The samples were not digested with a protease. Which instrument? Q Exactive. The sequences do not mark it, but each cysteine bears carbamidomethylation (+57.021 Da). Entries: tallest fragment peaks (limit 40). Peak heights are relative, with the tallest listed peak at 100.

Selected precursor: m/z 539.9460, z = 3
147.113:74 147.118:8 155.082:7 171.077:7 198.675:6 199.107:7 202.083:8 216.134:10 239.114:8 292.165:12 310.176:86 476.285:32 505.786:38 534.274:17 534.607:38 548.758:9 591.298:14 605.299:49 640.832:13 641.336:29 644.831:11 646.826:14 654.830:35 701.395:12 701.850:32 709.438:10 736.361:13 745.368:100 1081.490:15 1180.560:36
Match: KSNYDGSRTSIVYK (secure)
Modifications: none
Elemental formula: C70H112N20O24
Calculated monoisotopic mass: 1616.8158 Da
Mass error: +0.2 ppm
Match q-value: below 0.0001
Protein match: Receptor-type tyrosine-protein phosphatase eta (Ptprj, Q64455)
Location: 289-302
Taxon: Mus musculus
Observed mass: 1616.816 Da
Order taken from the database: Y4-D5, G6-S10
Peaks accounted for: 147.113: y1, 199.107: b2-NH3, 202.083: int(SN), 216.134: b2, 292.165: y2-H2O, 310.176: y2, 505.786: y9^2+, 534.274: precursor-NH3^3+, 548.758: b10^2+, 605.299: b11^2+, 644.831: y11^2+, 654.830: b12^2+, 701.850: y12^2+, 736.361: b13^2+, 745.368: y13^2+